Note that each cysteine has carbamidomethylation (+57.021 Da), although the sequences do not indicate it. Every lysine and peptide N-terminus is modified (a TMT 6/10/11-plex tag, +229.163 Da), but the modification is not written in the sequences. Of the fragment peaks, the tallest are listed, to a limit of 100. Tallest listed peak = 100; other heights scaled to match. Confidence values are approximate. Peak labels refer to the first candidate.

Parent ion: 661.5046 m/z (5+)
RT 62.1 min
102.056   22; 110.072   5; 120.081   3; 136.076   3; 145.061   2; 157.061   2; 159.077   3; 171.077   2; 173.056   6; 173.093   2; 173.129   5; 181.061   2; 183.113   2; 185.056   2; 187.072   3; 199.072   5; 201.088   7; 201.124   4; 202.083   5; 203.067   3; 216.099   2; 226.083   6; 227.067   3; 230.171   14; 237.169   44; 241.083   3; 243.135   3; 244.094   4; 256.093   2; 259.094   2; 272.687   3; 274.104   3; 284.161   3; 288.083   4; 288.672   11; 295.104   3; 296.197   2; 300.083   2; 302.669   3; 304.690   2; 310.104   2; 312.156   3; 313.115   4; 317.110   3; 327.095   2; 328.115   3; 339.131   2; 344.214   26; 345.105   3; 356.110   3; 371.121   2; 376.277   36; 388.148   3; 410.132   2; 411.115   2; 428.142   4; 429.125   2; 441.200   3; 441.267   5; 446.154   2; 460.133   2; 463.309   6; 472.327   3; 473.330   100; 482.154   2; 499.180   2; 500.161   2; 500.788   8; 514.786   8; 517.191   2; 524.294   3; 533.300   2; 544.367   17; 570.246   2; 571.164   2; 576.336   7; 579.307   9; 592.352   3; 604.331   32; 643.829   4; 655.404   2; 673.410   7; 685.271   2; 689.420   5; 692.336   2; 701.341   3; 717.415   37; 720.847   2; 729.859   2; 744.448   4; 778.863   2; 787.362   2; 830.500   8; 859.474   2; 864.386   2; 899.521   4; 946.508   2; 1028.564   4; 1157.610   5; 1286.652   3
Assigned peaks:
* 376.28 = y1
* 473.33 = y2
* 237.17 = y2^2+
* 544.37 = y3
* 272.69 = y3^2+
* 673.41 = y4
* 744.45 = y5
* 859.47 = y6
* 946.51 = y7
* 344.21 = b1
* 441.27 = b2
* 604.33 = b3
* 717.42 = b4
* 830.50 = b5
* 655.40 = y4-H2O
* 899.52 = b6-H3PO4
* 1028.56 = b7-H3PO4
* 1157.61 = b8-H3PO4
* 1286.65 = b9-H3PO4
* 576.34 = a3
* 689.42 = a4
* 145.06 = int. DG-CO
* 159.08 = int. AS
* 173.06 = int. DG
* 173.09 = int. AE-CO
* 173.13 = int. SI-CO
* 183.11 = int. SI-H2O
* 185.06 = int. SD-H2O
* 187.07 = int. DA
* 201.09 = int. AE
* 201.12 = int. SI
* 202.08 = int. NS
* 203.07 = int. SD
* 216.10 = int. EN-CO
* 226.08 = int. EN-H2O
* 241.08 = int. EE-H2O
* 243.14 = int. IE
* 244.09 = int. EN
* 256.09 = int. DAS-H2O
* 259.09 = int. EE
* 274.10 = int. DAS
* 288.08 = int. DGD
* 317.11 = int. NSD
* 345.11 = int. DGDG
* 388.15 = int. NSDA
* 410.13 = int. LS(ph)E
* 446.15 = int. ENSD
* 102.06 = imm(E)
* 136.08 = imm(Y)
* 230.17 = intact tag
Proposed sequence: NPYLLS(ph)EEEDGDGDASIENSDAEAPK
Confidence: very high
Competing matches: n/a
Elemental formula: C130[13C]8H214N31[15N]2O58P
Error: +3.3 ppm
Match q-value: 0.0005
Protein match: Ribosome quality control complex subunit NEMF (Nemf, Q8CCP0)
Position in protein: 412-437
Residues whose order the peaks leave open: S6-N19

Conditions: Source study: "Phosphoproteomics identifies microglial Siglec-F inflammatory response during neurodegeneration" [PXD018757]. Sample: Mus musculus. The sample: method: TMT labelled, phosphopeptide enrichment, LC-MS/MS. Protease used: trypsin. Precursors were fragmented using HCD.